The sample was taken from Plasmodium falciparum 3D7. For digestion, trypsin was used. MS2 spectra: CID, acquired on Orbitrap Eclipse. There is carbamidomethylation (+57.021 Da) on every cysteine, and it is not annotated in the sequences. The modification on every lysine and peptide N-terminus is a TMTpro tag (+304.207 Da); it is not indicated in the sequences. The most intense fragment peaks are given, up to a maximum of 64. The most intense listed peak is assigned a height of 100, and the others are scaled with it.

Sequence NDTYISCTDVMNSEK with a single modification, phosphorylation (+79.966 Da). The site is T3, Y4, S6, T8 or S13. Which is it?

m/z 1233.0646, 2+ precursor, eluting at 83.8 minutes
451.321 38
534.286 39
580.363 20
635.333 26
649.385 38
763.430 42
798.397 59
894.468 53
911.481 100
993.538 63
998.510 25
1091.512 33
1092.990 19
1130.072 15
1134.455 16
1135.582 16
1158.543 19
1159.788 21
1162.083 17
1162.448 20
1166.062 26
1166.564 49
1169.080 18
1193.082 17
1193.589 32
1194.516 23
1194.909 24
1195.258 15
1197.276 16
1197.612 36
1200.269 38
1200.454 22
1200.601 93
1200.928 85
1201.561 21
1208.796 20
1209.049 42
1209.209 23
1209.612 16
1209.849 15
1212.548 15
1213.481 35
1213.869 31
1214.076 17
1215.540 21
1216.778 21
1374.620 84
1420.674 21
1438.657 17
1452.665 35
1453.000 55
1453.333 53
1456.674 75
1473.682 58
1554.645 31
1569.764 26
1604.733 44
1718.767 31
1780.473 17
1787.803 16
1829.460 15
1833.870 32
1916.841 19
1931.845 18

S13 accounts for b(9) at 1374.620, b(10) at 1473.682 and b(11) at 1604.733, which T8 cannot do. A fit to b(9) at 1374.620, b(10) at 1473.682 and b(11) at 1604.733 is obtained with S13 and not with S6. Looking at b(4) at 798.397, b(5) at 911.481 and b(9) at 1374.620, the match is with S13, not with Y4. It is on S13, making the peptide NDTYISCTDVMNS[+79.9663]EK.

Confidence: 99%
Fragment ions: {"451.321": "y(1)", "580.363": "y(2)", "1091.512": "y(6)", "1554.645": "y(10)", "1931.845": "y(13)", "534.286": "b(2)", "635.333": "b(3)", "798.397": "b(4)", "911.481": "b(5)", "998.510": "b(6)", "1158.543": "b(7)", "1374.620": "b(9)", "1473.682": "b(10)", "1604.733": "b(11)", "1718.767": "b(12)", "649.385": "y(3)-H3PO4", "763.430": "y(4)-H3PO4", "993.538": "y(6)-H3PO4", "1209.612": "y(8)-H3PO4", "1569.764": "y(11)-H3PO4", "1833.870": "y(13)-H3PO4", "1787.803": "b(13)-H3PO4", "1916.841": "b(14)-H3PO4"}